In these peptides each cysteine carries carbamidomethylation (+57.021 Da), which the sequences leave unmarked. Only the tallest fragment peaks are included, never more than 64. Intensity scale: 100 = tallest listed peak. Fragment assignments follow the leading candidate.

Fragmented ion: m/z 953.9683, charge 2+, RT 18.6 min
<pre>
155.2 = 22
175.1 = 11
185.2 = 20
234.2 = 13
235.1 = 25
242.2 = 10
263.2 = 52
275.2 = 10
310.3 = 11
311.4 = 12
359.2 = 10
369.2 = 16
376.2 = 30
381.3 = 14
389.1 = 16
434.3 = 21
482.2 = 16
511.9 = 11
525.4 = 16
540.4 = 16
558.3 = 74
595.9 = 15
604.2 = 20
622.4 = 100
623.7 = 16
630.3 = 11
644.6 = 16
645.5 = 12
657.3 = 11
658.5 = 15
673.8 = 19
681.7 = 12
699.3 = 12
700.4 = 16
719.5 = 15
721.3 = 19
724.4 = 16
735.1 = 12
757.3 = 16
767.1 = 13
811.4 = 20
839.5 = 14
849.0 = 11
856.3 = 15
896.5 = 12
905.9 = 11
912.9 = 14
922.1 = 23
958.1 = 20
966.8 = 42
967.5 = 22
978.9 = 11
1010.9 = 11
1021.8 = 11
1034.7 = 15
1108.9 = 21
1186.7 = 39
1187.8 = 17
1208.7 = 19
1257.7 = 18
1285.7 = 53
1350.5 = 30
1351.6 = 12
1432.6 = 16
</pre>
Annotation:
y2: 234.2
a2: 235.1
b2: 263.2
b3: 376.2
y3: 381.3
y5: 525.4
y6: 622.4
b6: 699.3
y7: 721.3
y10: 1034.7
b11: 1186.7
b11 isotope: 1187.8
y12: 1208.7
b12: 1285.7
y14: 1432.6
Suggested sequence: VYIVSHSSGQQVPGSM(+15.99)SK
Certainty: 0.99
Calculated mass: 1905.9255 Da
Mass error: -1.8 ppm
Intensity explained: 35%
Source protein: Signal-induced proliferation-associated 1-like protein 2 (SIPA1L2, Q9P2F8)
Position in protein: 1368-1385
Taxon: Homo sapiens
Neutral mass: 1905.922 Da

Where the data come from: Species in the dataset: Homo sapiens and Human coronavirus OC43. Recorded for this sample: strain: HEK293; material: cells. The protein sample was treated with trypsin for digestion. Spectra from Orbitrap Fusion Lumos, fragmentation method HCD. Low-resolution MS/MS; allow 0.5 m/z on fragment masses.